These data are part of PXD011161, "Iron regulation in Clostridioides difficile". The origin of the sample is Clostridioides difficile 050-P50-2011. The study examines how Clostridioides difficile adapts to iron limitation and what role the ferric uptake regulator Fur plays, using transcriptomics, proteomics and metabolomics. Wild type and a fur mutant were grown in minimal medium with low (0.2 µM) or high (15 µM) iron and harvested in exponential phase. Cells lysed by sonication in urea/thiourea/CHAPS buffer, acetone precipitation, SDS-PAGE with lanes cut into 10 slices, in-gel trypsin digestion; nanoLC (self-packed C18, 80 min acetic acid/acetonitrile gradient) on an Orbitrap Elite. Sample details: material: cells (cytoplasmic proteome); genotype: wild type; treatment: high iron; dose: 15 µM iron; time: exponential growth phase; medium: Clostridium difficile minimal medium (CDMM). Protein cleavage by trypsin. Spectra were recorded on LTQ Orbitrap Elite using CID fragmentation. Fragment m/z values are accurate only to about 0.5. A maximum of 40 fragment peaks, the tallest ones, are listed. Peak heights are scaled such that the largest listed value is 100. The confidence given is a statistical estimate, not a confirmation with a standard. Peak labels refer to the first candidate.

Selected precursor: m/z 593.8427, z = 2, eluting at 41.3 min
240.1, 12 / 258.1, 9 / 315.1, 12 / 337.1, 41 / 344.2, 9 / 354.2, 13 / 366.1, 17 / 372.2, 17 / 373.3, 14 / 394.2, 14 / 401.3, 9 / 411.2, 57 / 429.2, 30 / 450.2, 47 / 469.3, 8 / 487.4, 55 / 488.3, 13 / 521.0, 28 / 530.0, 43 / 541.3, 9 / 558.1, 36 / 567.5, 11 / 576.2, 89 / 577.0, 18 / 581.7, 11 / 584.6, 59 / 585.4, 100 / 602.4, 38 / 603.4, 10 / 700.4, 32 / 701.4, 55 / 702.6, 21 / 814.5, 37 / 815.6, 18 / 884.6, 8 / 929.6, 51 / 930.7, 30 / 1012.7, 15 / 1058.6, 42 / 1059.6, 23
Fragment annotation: 487.4 = y4 | 602.4 = y5 | 701.4 = y6 | 814.5 = y7 | 929.6 = y8 | 1058.6 = y9 | 530.0 = y9²⁺ | 258.1 = b2 | 700.4 = b6 | 884.6 = b8 | 1012.7 = b9 | 521.0 = y9-H2O²⁺ | 240.1 = b2-H2O | 469.3 = b4-NH3 | 584.6 = precursor-H2O²⁺ | 488.3 = y4 M+1 | 603.4 = y5 M+1 | 702.6 = y6 M+1 | 815.6 = y7 M+1 | 930.7 = y8 M+1 | 1059.6 = y9 M+1
Ranked matches:
  KEDLVDALKR - 99%
Elemental formula: C51H91N15O17
Monoisotopic mass: 1185.6717 Da
Cleavages seen: 8 of 9
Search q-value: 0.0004